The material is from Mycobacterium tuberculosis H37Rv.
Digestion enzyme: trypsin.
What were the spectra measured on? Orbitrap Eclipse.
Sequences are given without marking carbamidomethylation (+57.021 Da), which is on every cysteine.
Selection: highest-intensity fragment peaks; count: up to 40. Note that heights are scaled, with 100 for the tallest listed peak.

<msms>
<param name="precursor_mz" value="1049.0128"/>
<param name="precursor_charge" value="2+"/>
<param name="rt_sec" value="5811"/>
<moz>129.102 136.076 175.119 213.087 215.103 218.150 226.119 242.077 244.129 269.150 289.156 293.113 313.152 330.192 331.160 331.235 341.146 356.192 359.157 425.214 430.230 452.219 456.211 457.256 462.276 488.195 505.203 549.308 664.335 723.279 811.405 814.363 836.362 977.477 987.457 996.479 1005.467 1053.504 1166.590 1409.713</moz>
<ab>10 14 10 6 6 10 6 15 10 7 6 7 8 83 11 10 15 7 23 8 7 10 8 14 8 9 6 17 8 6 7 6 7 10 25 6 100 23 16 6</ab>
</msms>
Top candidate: VDSGVETGSVIGGQFDSMLAK (almost certain)
Modified residues: none; Molecular formula: C89H145N23O33S; Explained intensity: 36%; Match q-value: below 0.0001; From protein: Biotin-dependent acyl-coenzyme A carboxylase alpha3 subunit (accA3, P96890); Species: Mycobacterium tuberculosis
Identified fragments: b4 at 359.157 | y10 at 1053.504 | y5 at 549.308 | y11 at 1166.590 | b4-H2O at 341.146 | a4 at 331.160 | y1-H2O at 129.102 | y2 at 218.150 | internal-SGV at 244.129 | y3 at 331.235 | y4 at 462.276 | y6 at 664.335 | y7 at 811.405 | internal-IGGQ at 356.192 | b2 at 215.103 | y9 at 996.479 | internal-SGV-H2O at 226.119 | y14 at 1409.713 | b9-H2O at 814.363